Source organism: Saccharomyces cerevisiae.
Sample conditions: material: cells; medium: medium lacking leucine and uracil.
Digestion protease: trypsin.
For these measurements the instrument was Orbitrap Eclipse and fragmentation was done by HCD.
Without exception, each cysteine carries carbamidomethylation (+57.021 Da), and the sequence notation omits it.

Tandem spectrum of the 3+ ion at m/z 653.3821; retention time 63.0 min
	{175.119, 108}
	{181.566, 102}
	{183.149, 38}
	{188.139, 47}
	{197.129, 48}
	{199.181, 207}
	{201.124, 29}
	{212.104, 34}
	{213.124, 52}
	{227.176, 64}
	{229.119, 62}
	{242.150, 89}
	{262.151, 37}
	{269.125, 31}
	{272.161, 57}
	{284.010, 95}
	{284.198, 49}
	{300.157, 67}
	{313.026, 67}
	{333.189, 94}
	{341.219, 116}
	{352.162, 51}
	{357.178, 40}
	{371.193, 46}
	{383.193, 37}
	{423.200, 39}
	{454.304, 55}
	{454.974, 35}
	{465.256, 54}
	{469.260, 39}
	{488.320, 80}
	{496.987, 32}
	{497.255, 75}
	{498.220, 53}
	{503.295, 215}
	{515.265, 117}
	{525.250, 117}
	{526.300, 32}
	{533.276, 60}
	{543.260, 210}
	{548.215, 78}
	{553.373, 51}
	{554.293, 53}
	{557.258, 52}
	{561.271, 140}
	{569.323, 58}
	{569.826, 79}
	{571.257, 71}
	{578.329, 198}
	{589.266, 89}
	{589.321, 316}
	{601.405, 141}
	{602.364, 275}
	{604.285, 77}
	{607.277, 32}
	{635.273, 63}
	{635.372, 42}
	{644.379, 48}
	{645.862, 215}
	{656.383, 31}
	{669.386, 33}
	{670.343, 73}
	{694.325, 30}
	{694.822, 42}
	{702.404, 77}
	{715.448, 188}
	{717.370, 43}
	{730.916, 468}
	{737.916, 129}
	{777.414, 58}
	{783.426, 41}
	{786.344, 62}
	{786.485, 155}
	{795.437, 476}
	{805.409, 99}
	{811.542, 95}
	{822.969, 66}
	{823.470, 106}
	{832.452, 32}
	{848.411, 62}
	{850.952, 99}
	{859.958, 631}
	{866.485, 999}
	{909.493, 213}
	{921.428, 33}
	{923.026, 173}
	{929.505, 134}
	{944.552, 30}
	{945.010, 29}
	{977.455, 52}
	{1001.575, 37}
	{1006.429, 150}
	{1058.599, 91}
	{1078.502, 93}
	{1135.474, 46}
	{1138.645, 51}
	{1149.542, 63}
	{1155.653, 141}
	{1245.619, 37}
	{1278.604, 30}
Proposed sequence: LLSK[Acetyl]YRPSCPIILVTR
P(correct): 99%
Alternative assignments: n/a
Modifications: acetylation on K4; Molecular formula: C89H152N24O23S; Intensity explained: 26%; Protein match: Pyruvate kinase 2 (PYK2, P52489); Position in protein: 412-427; Neutral mass: 1957.124 Da
Fragment assignments:
175.119  y1
488.320  y4
601.405  y5
811.542  y7
1058.599  y9
1155.653  y10
578.329  y10++
656.383  y11++
737.916  y12++
822.969  y13++
866.485  y14++
923.026  y15++
227.176  b2
569.323  y10-H2O++
199.181  a2
569.826  y10-H2O++ iso1
823.470  y13++ iso1